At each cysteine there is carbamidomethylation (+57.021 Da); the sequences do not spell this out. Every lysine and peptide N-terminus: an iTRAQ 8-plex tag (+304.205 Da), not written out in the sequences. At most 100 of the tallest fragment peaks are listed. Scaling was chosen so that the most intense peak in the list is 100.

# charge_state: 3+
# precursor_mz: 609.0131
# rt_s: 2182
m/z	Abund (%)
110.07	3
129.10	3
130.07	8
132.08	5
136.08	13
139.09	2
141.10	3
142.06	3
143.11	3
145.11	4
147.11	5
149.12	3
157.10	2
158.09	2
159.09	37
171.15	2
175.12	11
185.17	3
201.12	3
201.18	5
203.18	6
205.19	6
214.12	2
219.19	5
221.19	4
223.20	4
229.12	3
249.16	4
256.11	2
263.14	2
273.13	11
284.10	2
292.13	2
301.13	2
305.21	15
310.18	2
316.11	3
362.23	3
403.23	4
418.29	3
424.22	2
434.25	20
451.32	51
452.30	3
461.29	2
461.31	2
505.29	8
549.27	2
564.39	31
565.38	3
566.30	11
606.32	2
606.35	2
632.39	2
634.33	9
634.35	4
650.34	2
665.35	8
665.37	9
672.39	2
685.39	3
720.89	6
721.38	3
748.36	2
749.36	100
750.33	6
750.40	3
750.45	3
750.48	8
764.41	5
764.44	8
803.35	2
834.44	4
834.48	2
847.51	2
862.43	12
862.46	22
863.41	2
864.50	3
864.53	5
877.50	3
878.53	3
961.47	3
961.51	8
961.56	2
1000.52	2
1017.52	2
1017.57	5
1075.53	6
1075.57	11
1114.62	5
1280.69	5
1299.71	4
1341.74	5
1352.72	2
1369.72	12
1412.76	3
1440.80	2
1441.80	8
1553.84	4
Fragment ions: 749.36 b4; 451.32 y1; 159.09 imm(W); 564.39 y2; 862.46 b5; 434.25 b1; 305.21 whole tag; 1075.57 b7; 634.33 b3; 750.48 y3; 505.29 b2; 961.51 b6; 864.53 y4; 834.44 a5; 316.11 AED internal; 201.12 DI-CO internal; 229.12 DI internal; 847.51 y4-NH3; 214.12 VN internal
Possible sequences:
1. EAEDIVNWLK 99%
Modified residues: only the fixed ones; Formula: C69[13C]14H133N19[15N]2O24; Intensity explained: 50%; Bond coverage: 9 of 9; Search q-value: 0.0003; Protein match: Protein disulfide-isomerase (P4HB, A0ABI7YP54); Observed mass: 1824.017 Da; Order not fixed by the main ion series: none

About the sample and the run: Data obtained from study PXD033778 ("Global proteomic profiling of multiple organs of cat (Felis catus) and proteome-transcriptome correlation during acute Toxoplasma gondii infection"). Organism(s): Felis catus. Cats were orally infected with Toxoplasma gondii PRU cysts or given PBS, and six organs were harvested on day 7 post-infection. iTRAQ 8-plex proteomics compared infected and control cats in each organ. Experimental condition: time: 7 days post-infection. Digest: trypsin. Acquisition was done on TripleTOF 5600.